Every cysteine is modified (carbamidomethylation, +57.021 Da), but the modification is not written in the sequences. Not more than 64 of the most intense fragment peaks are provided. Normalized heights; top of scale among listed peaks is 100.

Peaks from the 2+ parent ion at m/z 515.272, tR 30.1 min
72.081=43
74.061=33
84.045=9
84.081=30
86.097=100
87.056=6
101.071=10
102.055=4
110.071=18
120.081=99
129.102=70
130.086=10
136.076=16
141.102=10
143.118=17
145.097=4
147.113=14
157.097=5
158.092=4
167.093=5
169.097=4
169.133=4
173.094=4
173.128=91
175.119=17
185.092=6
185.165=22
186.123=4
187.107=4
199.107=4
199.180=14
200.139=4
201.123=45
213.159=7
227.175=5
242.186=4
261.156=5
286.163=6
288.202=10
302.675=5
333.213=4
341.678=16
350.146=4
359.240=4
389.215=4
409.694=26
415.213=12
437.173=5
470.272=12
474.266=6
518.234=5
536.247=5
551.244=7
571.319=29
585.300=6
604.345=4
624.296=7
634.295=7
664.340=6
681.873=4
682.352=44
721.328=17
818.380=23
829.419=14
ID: SLFPDHSVK (prob. 99%)
Modified residues: none
Molecular formula: C47H72N12O14
Monoisotopic mass: 1028.5291 Da
Explained intensity: 62%
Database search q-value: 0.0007
Residues whose order the peaks leave open: S1-L2, S7-V8
Fragment matches:
- 147.113: y(1)
- 333.213: y(3)
- 470.272: y(4)
- 585.300: y(5)
- 682.352: y(6)
- 341.678: y(6)++
- 829.419: y(7)
- 415.213: y(7)++
- 201.123: b(2)
- 129.102: y(1)-H2O
- 130.086: y(1)-NH3
- 664.340: y(6)-H2O
- 173.128: a(2)
- 169.097: internal SV-H2O
- 187.107: internal SV
- 350.146: internal PDH
- 536.247: internal PDHSV
- 72.081: imm V
- 84.081: imm K-NH3
- 86.097: imm L/I
- 110.071: imm H
- 120.081: imm F

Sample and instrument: Digestion protease: trypsin. Fragmentation: HCD.